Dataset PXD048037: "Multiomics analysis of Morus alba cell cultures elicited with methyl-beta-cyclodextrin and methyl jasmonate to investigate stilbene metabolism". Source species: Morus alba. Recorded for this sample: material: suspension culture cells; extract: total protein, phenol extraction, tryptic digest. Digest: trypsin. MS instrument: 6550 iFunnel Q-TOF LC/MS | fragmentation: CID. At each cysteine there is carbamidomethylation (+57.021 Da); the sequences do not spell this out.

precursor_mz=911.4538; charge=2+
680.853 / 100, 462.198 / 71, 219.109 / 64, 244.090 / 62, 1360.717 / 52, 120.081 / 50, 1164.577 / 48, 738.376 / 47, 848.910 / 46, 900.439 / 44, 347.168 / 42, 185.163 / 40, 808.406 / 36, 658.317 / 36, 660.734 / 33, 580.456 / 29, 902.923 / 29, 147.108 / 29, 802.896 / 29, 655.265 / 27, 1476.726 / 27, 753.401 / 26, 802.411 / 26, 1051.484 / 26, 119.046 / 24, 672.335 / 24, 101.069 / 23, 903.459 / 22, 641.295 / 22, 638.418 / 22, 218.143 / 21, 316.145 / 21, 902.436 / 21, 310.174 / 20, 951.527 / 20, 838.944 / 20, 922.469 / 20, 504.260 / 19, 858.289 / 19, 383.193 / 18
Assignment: AFQDPVLENGVDAGVYK
Match confidence: 90%
Could also be: none in contention
Molecular formula: C82H124N20O27
Theoretical neutral mass: 1820.8945 Da
Error: -0.8 ppm
Matched intensity: 66%
From protein: Single-stranded DNA-binding protein (L484_022283, W9SGS7)
Position in protein: 74-90
Stretches of unproven order: A1-F2, P5-V6, G10-V15, Y16-K17
What each peak is:
- 101.069: imm. Q
- 120.081: imm. F
- 219.109: b2
- 244.090: int. QD
- 310.174: y2
- 347.168: b3
- 462.198: b4
- 641.295: b6-NH3
- 658.317: b6
- 672.335: y13-NH3++
- 680.853: y13++
- 738.376: y14++
- 753.401: b7-H2O
- 802.411: y15++
- 808.406: y8
- 900.439: b8
- 902.436: prec-H2O++
- 902.923: prec-NH3++
- 922.469: y9
- 1051.484: y10
- 1164.577: y11
- 1360.717: y13